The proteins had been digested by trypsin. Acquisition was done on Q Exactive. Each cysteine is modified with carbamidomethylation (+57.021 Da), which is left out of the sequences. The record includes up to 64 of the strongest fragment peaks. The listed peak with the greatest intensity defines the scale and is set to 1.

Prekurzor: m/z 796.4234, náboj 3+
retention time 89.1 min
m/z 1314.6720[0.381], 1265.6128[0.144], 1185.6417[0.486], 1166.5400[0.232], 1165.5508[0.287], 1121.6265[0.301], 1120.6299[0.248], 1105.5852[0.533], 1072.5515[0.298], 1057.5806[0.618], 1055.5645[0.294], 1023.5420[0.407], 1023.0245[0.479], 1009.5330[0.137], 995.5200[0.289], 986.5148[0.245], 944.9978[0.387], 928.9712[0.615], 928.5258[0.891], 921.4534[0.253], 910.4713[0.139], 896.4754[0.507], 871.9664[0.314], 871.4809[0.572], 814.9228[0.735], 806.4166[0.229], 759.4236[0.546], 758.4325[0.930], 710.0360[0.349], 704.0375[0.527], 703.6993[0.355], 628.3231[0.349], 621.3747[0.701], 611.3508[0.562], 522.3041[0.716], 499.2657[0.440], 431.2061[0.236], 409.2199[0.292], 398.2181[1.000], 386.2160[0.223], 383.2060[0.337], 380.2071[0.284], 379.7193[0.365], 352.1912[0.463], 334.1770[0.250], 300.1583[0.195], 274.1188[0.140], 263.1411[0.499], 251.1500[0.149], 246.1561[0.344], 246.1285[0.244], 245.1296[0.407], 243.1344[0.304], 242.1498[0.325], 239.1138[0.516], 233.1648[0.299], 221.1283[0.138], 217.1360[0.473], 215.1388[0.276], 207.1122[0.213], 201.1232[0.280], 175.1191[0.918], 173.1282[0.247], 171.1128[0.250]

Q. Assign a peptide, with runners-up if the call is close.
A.
1. FLHTFLGGSLEQEGLHVLYAR - 99%

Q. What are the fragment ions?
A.
171.11  internal LG
173.13  internal SL-CO
175.12  y1
201.12  internal SL
215.14  internal LE-CO
233.16  a2
239.11  internal HT
243.13  internal LE
246.16  y2
251.15  internal LH
300.16  internal EGL
379.72  y6++
380.21  b6++
398.22  b3
409.22  y3
499.27  b4
522.30  y4
621.37  y5
628.32  b5-H2O
758.43  y6
759.42  b6
806.42  b15-H2O++
814.92  y15++
928.53  y8
945.00  y17++
986.51  y18-H2O++
995.52  y18++
1055.56  b10-H2O
1057.58  y9
1185.64  y10
1314.67  y11

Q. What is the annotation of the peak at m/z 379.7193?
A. Identity of m/z 379.7193: y6++ - the last 6 residues (HVLYAR), charge 2+.

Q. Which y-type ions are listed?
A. y1, y2, y3, y4, y5, y6, y8, y9, y10, y11, y15, y17 and y18.